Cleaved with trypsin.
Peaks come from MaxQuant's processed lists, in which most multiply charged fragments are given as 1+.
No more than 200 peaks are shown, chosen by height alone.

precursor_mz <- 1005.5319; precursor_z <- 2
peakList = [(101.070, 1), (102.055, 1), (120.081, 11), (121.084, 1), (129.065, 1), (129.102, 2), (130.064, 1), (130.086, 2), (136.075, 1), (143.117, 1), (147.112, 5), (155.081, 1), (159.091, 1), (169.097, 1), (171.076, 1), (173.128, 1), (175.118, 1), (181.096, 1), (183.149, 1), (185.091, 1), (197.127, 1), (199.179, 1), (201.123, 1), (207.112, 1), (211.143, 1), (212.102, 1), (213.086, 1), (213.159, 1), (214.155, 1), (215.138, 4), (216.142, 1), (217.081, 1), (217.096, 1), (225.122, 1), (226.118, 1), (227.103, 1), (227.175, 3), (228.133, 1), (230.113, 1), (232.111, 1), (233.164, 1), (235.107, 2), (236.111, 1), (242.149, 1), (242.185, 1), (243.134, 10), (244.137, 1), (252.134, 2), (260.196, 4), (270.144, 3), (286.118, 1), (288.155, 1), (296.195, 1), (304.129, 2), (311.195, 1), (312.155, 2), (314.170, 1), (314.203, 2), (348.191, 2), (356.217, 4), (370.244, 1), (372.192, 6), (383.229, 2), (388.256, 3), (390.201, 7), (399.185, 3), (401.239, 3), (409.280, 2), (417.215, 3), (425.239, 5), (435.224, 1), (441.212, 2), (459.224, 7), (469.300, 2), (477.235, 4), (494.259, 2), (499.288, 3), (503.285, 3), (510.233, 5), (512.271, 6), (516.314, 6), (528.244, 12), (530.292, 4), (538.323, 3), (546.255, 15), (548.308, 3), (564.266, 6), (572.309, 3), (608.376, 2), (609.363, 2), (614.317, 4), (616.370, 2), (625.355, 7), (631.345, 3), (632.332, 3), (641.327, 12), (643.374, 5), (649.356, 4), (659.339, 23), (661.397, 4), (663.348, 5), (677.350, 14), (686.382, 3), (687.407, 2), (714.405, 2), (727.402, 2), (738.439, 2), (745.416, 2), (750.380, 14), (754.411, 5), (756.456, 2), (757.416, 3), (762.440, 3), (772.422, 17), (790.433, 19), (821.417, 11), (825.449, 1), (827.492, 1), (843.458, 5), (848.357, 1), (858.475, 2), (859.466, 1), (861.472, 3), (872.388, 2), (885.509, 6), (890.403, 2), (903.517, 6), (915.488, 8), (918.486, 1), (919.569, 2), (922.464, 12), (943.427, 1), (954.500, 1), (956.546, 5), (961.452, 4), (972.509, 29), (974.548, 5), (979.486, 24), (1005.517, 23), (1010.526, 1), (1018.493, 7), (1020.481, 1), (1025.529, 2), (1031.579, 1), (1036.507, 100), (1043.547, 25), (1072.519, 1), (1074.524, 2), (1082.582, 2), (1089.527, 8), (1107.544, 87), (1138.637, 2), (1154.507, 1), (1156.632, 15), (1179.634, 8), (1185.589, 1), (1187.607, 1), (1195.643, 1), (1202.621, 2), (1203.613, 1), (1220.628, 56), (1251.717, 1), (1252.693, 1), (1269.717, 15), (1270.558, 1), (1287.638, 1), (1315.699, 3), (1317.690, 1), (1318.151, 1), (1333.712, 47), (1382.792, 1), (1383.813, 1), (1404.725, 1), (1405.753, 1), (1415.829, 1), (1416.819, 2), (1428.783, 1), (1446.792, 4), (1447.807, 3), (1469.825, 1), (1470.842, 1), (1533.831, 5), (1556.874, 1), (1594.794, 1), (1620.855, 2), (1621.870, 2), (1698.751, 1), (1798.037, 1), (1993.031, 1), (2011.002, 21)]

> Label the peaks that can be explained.
y1 +K 147.112
y2 +L 260.196
y3 +Q 388.256
y4 +Q 516.314
y5 +M(+15.99) 663.348
y6 +S 750.380
y7 +A 821.417
y8 +T 922.464
y9 +G 979.486
y10 +G 1036.507
y11 +A 1107.544
y12 +L 1220.628
y13 +L 1333.712
y14 +I 1446.792
y15 +S 1533.831
y16 +S 1620.855
b2 +EL 243.134
b3 +F 390.201
b4 +S 477.235
b5 +S 564.266
b6 +I 677.350
b7 +L 790.433
b8 +L 903.517
b9 +A 974.548
b10 +G 1031.579
y1-H2O 129.102
y1-NH3 130.086
y2-H2O 242.185
y3-H2O 370.244
y4-NH3 499.288
y6-CH4SO 686.382
y7-CH4SO 757.416
y9-CH4SO 915.488
y10-CH4SO 972.509
y10-H2O 1018.493
y11-CH4SO 1043.547
y11-H2O 1089.527
y12-CH4SO 1156.632
y12-H2O 1202.621
y13-CH4SO 1269.717
y13-H2O 1315.699
y14-CH4SO 1382.792
y14-H2O 1428.783
y15-CH4SO 1469.825
b2-H2O 225.122
b3-H2O 372.192
b4-H2O 459.224
b5-H2O 546.255
b6-H2O 659.339
b7-H2O 772.422
b8-H2O 885.509
b9-H2O 956.546
a1 102.055
a2 215.138
a6 649.356
a7 762.440
internal-AG 129.065
internal-SI-CO 173.128
internal-IL-CO 199.179
internal-SI 201.123
internal-FS-CO 207.112
internal-GTA-H2O 212.102
internal-QL-CO 214.155
internal-FS-H2O 217.096
internal-IL 227.175
internal-GTA 230.113
internal-FS 235.107
internal-QL 242.149
internal-SSI-H2O 270.144
internal-SSI 288.155
internal-LFS 348.191
internal-SSIL 401.239
internal-LFSS 435.224
immonium Q 101.070
immonium F 120.081
immonium F isotope 121.084
a2 isotope 216.142
internal-FS isotope 236.111
b2 isotope 244.137
y14 isotope 1447.807
y16 isotope 1621.870

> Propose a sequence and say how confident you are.
ELFSSILLAGGTASM(+15.99)QQLK
Confidence in the match: secure

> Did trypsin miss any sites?
None were missed.

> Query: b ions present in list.
b2, b3, b4, b5, b6, b7, b8, b9 and b10.

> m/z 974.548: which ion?
m/z: 974.548 | Ion: b9 | Description: the first 9 residues (ELFSSILLA), charge 1+